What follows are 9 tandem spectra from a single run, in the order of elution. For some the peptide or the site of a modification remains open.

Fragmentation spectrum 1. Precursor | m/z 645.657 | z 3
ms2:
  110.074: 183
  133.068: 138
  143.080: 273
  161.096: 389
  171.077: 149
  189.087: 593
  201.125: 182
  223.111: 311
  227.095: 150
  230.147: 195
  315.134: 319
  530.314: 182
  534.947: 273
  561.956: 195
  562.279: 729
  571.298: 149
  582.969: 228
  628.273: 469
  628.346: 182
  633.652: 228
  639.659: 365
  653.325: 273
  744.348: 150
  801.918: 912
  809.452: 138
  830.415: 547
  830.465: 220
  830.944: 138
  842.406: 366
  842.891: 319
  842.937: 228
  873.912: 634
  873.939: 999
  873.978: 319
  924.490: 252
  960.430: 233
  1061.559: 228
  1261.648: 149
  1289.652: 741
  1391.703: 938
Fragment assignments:
| m/z | ion |
|---|---|
| 809.452 | y7 |
| 924.490 | y8 +D |
| 653.325 | y11^2+ +PFH |
| 801.918 | y14^2+ +PIS |
| 830.415 | y15^2+ +G |
| 873.939 | y16^2+ +S |
| 582.969 | y16^3+ |
| 189.087 | b2 +ST |
| 171.077 | b2-H2O |
| 315.134 | b4-H2O |
| 639.659 | precursor-H2O^3+ |
| 110.074 | imm. H |
Top candidate: STSGPISPFHDIPLHSDK
Reliability: very likely
Calculated monoisotopic mass: 1933.9534 Da | Cleavages seen: 6 of 17

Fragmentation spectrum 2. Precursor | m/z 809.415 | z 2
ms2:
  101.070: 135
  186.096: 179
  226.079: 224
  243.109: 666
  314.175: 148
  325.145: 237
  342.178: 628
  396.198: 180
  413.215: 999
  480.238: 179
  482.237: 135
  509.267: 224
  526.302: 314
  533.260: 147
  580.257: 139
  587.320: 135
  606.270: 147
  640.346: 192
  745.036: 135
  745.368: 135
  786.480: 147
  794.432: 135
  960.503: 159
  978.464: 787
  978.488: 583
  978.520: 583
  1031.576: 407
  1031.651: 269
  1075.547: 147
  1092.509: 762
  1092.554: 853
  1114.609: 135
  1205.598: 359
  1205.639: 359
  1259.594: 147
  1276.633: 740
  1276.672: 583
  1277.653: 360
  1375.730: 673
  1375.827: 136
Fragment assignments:
| m/z | ion |
|---|---|
| 480.238 | y4 |
| 978.488 | y9 |
| 1205.598 | y11 +IN |
| 1276.672 | y12 +A |
| 1375.730 | y13 +V |
| 243.109 | b2 +NQ |
| 342.178 | b3 +V |
| 413.215 | b4 +A |
| 526.302 | b5 +I |
| 640.346 | b6 +N |
| 226.079 | b2-NH3 |
| 325.145 | b3-NH3 |
| 509.267 | b5-NH3 |
| 101.070 | imm. Q |
Top candidate: NQVAINPSNTVFDAK
Reliability: very likely
Calculated monoisotopic mass: 1616.8158 Da | Cleavages seen: 6 of 14 | Taxon: Opisthorchis viverrini

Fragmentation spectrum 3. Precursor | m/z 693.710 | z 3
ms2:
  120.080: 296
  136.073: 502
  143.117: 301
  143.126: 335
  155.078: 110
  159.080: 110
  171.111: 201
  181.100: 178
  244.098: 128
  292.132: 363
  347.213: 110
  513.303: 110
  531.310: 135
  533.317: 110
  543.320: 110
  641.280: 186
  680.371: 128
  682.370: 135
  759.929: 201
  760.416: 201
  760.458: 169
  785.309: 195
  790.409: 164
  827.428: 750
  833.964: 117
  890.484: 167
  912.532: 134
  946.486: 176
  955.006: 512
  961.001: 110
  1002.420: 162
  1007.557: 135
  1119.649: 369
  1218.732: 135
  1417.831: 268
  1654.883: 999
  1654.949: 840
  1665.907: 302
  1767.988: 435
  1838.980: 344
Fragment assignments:
| m/z | ion |
|---|---|
| 543.320 | y5 |
| 680.371 | y6 +H |
| 1119.649 | y10 |
| 1218.732 | y11 +V |
| 1417.831 | y13 +AQ |
| 759.929 | y14^2+ +T |
| 1665.907 | y15 +F |
| 890.484 | y16^2+ +N |
| 955.006 | y17^2+ +E |
| 171.111 | b2 +AV |
| 946.486 | y17-NH3^2+ |
| 143.117 | a2 |
| 120.080 | imm. F |
Top candidate: AVENFTAQVIVLNHPGEIK
Reliability: near certain
Calculated monoisotopic mass: 2078.1160 Da | Cleavages seen: 9 of 18

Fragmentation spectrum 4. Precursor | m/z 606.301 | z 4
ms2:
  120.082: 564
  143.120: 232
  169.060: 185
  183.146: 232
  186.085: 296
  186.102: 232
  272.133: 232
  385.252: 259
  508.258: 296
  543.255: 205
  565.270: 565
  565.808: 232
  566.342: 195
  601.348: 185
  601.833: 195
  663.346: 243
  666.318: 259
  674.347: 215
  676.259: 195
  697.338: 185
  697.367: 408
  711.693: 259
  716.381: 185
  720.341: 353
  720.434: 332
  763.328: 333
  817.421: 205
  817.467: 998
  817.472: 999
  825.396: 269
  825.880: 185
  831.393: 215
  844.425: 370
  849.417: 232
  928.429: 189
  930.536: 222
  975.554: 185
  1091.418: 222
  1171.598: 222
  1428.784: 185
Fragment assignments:
| m/z | ion |
|---|---|
| 385.252 | y3 +PIR |
| 817.467 | y7 |
| 930.536 | y8 +L |
| 565.808 | y10^2+ +AE |
| 601.348 | y11^2+ +A |
| 1428.784 | y13 +NI |
| 674.347 | y18^3+ |
| 676.259 | b6-NH3 |
| 1091.418 | b10-NH3 |
Top candidate: SNEAYQEATNIAAELPPTHPIR
Reliability: very likely
Calculated monoisotopic mass: 2421.1925 Da | Cleavages seen: 7 of 21

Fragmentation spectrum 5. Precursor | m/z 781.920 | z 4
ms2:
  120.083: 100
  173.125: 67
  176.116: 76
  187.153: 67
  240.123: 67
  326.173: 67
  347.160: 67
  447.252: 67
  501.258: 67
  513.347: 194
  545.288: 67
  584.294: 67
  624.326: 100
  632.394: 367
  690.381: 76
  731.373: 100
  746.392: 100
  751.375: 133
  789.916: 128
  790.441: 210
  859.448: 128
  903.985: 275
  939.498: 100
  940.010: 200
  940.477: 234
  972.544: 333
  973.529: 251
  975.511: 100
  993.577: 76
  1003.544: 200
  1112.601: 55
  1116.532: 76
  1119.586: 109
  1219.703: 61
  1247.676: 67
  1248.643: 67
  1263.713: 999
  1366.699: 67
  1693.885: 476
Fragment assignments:
| m/z | ion |
|---|---|
| 513.347 | y4 |
| 1263.713 | y11 |
| 1693.885 | y15 |
| 903.985 | y16^2+ +L |
| 939.498 | y17^2+ +A |
| 1003.544 | y18^2+ +Q |
| 501.258 | b5 |
| 859.448 | b9 |
| 972.544 | b10 +L |
| 1119.586 | b11 +F |
| 1247.676 | b12 +Q |
| 624.326 | b12^2+ |
| 584.294 | b6-H2O |
| 120.083 | imm. F |
Top candidate: KSGEVTGVTLFQALDSIDPPSRPTDKPLR
Reliability: very likely
Calculated monoisotopic mass: 3123.6564 Da | Cleavages seen: 9 of 28

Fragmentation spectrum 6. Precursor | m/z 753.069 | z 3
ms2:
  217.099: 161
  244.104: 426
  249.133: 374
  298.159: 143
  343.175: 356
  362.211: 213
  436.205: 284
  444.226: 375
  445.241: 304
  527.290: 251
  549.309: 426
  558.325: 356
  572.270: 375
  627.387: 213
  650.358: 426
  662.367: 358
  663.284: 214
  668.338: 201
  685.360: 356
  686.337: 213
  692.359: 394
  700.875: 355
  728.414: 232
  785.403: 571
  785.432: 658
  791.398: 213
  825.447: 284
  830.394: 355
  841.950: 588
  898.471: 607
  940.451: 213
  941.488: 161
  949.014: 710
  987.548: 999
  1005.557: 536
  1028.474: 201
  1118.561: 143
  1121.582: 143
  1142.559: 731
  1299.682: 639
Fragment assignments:
| m/z | ion |
|---|---|
| 549.309 | y5 |
| 987.548 | y9 |
| 1299.682 | y12 +PSQ |
| 650.358 | y12^2+ |
| 700.875 | y13^2+ +T |
| 244.104 | b2 +GW |
| 343.175 | b3 +V |
| 444.226 | b4 +T |
| 685.360 | b6 +QI |
| 692.359 | y13-NH3^2+ |
| 898.471 | y17-H2O^2+ |
| 949.014 | y18-H2O^2+ |
| 668.338 | b6-NH3 |
| 941.488 | b9-NH3 |
Top candidate: GWVTQIATTPSQPDLLLSSSR
Reliability: very likely
Calculated monoisotopic mass: 2256.1750 Da | Cleavages seen: 8 of 20

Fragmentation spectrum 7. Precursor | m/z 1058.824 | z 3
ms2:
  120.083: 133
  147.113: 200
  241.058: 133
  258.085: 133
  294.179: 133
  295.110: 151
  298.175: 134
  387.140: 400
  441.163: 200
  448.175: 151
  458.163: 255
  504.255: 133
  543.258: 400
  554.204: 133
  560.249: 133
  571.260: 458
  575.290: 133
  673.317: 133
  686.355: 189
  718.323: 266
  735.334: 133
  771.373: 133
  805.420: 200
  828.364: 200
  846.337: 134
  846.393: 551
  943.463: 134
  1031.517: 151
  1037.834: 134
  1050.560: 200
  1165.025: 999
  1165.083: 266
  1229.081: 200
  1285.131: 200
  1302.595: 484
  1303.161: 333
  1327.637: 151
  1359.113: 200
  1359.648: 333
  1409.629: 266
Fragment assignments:
| m/z | ion |
|---|---|
| 147.113 | y1 +K |
| 771.373 | y6 |
| 1165.025 | y21^2+ |
| 1229.081 | y22^2+ +Q |
| 1302.595 | y23^2+ +F |
| 387.140 | b3 +C[Carbamidomethyl]PE |
| 458.163 | b4 +A |
| 571.260 | b5 +L |
| 718.323 | b6 +F |
| 846.393 | b7 +Q |
| 828.364 | b7-H2O |
| 543.258 | a5 |
| 686.355 | internal PEALFQ |
| 120.083 | imm. F |
Top candidate: C[Carbamidomethyl]PEALFQPSFLGMESAGIHETTYNSIM[Oxidation]K
Reliability: likely
Other contenders: C[Carbamidomethyl]PEALFQPSFLGM[Oxidation]ESAGIHETTYNSIMK (long shot)

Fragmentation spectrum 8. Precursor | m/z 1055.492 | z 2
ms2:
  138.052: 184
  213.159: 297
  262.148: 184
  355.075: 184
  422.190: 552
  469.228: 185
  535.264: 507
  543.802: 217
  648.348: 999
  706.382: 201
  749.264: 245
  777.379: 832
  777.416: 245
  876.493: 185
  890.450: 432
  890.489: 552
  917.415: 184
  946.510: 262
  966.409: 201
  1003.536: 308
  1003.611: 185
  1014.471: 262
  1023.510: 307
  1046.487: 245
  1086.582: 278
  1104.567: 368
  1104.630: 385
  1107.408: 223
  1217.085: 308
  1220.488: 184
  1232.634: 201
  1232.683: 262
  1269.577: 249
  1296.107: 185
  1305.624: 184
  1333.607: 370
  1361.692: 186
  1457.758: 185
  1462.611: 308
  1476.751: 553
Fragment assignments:
| m/z | ion |
|---|---|
| 262.148 | y2 +SR |
| 535.264 | y4 +LC[Carbamidomethyl] |
| 648.348 | y5 +I |
| 777.379 | y6 +E |
| 890.489 | y7 +I |
| 1003.536 | y8 +L |
| 1104.630 | y9 +T |
| 1232.683 | y10 +Q |
| 1361.692 | y11 +E |
| 1476.751 | y12 +D |
| 749.264 | b8 |
| 1107.408 | b11 +EQT |
| 1220.488 | b12 +L |
| 1333.607 | b13 +I |
| 1462.611 | b14 +E |
| 1086.582 | y9-H2O |
| 543.802 | y9-H2O^2+ |
| 1046.487 | precursor-H2O^2+ |
Top candidate: AM[Oxidation]EGAGTDEQTLIEILC[Carbamidomethyl]SR
Reliability: near certain
Calculated monoisotopic mass: 2108.9718 Da | Cleavages seen: 10 of 18

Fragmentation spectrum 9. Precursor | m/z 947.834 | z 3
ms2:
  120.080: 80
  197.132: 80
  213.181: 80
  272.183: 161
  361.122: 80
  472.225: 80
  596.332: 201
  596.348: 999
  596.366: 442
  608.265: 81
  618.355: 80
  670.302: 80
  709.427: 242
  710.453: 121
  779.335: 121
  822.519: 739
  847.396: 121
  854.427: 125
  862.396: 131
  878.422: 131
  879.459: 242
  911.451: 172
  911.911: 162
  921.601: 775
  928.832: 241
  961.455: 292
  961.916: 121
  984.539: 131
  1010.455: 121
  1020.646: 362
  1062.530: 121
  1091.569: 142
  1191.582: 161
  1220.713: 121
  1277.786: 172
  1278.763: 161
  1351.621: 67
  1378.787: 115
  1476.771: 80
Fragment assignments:
| m/z | ion |
|---|---|
| 596.348 | y6 |
| 709.427 | y7 +I |
| 822.519 | y8 +L |
| 921.601 | y9 +V |
| 1020.646 | y10 +V |
| 1220.713 | y12 +AE |
| 1378.787 | y14 +TG |
Top candidate: VTAHDGPAQLAEC[Carbamidomethyl]LTGAEVVLIPAGVPR
Reliability: very likely
Calculated monoisotopic mass: 2840.4855 Da | Cleavages seen: 7 of 27 | Taxon: Opisthorchis viverrini

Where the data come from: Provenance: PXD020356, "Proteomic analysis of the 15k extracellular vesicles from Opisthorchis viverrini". organism=Opisthorchis viverrini. Conditions of this sample: material: extracellular vesicles pelleting at 15,000 g (microvesicles); extract: EV cargo (luminal) proteins. The protease used was trypsin. Instrument for these spectra: TripleTOF 6600.